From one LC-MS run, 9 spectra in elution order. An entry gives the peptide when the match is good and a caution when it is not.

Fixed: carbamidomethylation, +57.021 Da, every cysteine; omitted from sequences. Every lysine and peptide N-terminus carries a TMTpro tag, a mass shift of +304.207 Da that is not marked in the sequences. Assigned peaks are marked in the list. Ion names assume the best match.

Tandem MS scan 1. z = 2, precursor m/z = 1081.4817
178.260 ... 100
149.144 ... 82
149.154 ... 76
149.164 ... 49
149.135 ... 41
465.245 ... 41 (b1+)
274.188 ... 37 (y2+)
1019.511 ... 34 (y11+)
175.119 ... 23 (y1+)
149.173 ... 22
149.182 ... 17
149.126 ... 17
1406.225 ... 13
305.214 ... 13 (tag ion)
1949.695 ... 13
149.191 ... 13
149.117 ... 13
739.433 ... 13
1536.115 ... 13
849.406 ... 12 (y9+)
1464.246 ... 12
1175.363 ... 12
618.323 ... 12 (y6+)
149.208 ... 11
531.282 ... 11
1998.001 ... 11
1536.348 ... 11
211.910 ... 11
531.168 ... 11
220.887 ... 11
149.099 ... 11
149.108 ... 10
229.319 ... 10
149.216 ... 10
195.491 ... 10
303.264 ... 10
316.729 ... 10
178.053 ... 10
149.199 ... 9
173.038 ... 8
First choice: CVSCGCDLGGSSSGAEVR [90%]
Chemical formula: C77[13C]7H141N25[15N]2O33S3
Bonds covered: 6 of 17
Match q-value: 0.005
Protein match: LIM domain only 7 (Lmo7, A0AAQ4VMW3)
Taxon: Mus musculus

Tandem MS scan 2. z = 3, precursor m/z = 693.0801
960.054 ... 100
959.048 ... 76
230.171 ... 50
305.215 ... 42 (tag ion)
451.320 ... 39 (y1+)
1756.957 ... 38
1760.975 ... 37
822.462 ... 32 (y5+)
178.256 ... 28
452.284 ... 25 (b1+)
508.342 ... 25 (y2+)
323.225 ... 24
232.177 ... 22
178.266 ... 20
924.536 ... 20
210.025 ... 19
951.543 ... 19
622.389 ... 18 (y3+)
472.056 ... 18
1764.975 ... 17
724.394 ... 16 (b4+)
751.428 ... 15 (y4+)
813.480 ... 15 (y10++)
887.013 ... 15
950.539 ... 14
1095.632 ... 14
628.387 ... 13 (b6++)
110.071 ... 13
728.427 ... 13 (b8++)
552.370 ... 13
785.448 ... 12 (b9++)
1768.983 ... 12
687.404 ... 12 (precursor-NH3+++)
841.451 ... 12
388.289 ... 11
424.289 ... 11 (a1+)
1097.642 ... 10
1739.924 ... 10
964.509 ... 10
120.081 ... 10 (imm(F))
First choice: FNGTVKAENGK [99%]
Chemical formula: C74[13C]21H156N18[15N]6O26
Bonds covered: 7 of 10
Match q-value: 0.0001

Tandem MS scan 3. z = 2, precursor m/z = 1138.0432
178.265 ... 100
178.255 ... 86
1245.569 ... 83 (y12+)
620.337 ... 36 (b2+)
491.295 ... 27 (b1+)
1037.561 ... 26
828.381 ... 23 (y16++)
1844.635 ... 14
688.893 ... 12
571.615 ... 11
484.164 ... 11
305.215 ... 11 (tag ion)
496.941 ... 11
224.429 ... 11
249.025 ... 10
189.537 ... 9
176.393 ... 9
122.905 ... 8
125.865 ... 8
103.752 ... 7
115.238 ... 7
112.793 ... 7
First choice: WEPPTDPSSGPATEESQR [60%]

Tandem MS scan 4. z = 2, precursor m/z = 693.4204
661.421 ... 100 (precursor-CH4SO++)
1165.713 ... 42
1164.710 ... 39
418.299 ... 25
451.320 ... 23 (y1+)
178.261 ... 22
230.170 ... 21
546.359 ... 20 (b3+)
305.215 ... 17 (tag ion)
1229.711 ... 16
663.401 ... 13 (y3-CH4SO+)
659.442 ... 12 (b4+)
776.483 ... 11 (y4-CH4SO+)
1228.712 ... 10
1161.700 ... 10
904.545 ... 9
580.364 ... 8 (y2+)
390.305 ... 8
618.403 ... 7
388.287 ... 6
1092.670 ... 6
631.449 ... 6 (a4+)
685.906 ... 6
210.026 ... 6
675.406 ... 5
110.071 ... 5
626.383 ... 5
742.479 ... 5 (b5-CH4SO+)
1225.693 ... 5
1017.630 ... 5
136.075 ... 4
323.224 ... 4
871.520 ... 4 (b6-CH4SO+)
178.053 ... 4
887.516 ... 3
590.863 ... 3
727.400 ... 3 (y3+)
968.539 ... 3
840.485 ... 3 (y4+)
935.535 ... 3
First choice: AGLLM(+15.99)EK [90%]
Chemical formula: C49[13C]14H110N10[15N]4O17S
Bonds covered: 4 of 6
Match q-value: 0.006

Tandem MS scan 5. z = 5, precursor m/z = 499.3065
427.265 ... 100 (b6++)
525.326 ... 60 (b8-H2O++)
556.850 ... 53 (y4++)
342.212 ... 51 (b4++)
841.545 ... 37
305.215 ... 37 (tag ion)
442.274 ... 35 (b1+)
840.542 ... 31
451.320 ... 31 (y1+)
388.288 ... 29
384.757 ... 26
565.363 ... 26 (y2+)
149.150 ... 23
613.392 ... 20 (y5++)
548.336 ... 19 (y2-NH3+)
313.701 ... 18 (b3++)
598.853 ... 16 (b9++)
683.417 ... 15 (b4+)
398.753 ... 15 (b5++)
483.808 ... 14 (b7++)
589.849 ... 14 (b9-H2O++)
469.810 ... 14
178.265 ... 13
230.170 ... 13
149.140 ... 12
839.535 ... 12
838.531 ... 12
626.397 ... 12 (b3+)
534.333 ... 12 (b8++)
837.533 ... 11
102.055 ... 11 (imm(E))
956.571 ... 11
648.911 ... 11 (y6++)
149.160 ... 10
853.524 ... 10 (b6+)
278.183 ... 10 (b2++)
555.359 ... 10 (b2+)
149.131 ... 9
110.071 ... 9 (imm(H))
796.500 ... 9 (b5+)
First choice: HLAGLGLTEAIDKNK [99%]
Chemical formula: C93[13C]21H193N23[15N]6O31
Bonds covered: 13 of 14
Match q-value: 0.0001
Protein match: Serpin H1 (Serpinh1, P19324)
Taxon: Mus musculus

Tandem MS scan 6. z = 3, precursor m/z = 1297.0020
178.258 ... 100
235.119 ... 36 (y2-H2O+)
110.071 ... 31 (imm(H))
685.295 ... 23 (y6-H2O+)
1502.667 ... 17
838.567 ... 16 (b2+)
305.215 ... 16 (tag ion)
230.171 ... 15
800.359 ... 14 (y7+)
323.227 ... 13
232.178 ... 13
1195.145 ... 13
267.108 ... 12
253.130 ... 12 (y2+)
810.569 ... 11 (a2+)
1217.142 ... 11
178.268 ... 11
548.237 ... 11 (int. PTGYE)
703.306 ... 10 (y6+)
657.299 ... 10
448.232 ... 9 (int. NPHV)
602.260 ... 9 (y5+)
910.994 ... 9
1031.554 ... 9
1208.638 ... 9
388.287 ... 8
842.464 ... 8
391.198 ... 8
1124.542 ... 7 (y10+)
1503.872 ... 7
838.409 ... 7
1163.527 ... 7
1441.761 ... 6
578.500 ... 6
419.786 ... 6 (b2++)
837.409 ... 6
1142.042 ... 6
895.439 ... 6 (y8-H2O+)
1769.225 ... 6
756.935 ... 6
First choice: TKPFAWGDGNHTLFHNPHVNPLPTGYEHP [60%]

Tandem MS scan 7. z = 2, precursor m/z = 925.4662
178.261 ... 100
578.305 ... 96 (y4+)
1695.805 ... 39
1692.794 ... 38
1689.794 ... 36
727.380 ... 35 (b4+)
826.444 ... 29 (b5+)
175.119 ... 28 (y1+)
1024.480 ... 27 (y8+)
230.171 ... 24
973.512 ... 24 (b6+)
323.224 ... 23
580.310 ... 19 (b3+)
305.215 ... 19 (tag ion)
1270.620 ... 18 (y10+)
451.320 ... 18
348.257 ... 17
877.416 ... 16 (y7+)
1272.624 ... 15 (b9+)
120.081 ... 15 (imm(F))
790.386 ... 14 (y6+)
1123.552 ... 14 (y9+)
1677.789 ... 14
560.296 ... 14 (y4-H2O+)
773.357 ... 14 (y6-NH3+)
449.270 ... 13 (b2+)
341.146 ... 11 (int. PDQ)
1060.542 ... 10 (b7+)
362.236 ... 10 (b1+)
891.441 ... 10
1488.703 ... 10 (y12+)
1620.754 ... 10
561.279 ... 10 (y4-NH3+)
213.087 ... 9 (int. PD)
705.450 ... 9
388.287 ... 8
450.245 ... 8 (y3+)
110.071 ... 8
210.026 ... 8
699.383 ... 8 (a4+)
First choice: GSMFVFSPDQFQR [99%]
Chemical formula: C78[13C]7H125N19[15N]2O23S
Bonds covered: 10 of 12
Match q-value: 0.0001
Protein match: Protein-L-histidine N-pros-methyltransferase (Mettl9, Q9EPL4)
Taxon: Mus musculus

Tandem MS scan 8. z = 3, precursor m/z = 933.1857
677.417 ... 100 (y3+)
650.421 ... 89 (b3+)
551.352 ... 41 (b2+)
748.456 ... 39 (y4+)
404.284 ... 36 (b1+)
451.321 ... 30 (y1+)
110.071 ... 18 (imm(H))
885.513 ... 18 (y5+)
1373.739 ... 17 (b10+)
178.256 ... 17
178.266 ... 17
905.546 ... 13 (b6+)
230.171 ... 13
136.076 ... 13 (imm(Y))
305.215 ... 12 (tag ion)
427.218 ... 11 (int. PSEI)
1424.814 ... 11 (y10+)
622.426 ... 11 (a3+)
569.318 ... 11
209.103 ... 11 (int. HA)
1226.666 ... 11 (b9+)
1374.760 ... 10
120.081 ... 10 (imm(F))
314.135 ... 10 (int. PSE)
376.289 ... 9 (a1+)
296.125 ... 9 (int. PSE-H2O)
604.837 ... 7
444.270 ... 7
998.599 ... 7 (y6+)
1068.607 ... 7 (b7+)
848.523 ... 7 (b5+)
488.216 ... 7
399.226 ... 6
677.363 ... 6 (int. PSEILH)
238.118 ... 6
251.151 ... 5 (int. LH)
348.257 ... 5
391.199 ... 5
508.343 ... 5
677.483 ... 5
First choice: VFVPTGYSAFPSEILHAPEK [99%]
Chemical formula: C120[13C]14H203N25[15N]4O35
Bonds covered: 13 of 19
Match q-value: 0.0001
Protein match: Epoxide hydrolase 1 (Ephx1, Q9D379)
Taxon: Mus musculus

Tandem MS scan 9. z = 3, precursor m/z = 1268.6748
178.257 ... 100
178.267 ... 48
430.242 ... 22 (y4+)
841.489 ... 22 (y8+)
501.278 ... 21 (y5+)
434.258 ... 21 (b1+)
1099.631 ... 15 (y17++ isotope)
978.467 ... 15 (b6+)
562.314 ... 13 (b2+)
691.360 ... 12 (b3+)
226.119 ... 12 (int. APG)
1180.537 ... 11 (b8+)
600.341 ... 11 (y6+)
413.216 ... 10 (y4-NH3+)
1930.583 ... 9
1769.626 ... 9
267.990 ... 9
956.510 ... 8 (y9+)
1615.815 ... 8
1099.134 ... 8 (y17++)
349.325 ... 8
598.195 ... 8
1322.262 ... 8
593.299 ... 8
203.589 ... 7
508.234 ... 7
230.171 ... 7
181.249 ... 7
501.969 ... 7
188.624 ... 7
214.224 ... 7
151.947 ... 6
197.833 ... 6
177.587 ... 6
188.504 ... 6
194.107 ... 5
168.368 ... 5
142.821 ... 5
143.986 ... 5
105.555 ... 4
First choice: EQEGTESDEGQLPQVLEELKDLQVAPGTR [90%]
Chemical formula: C150[13C]14H269N39[15N]4O59
Bonds covered: 11 of 28
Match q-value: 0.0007
Protein match: Obscurin (Obscn, A2AAJ9)
Taxon: Mus musculus

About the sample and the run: The sample is from Mus musculus. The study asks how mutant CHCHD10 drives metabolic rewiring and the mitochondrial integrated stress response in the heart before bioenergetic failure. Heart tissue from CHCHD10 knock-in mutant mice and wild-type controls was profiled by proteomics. Recorded for this sample: material: heart. Digestion of the proteins employed trypsin. Acquired on Orbitrap Fusion Lumos with HCD.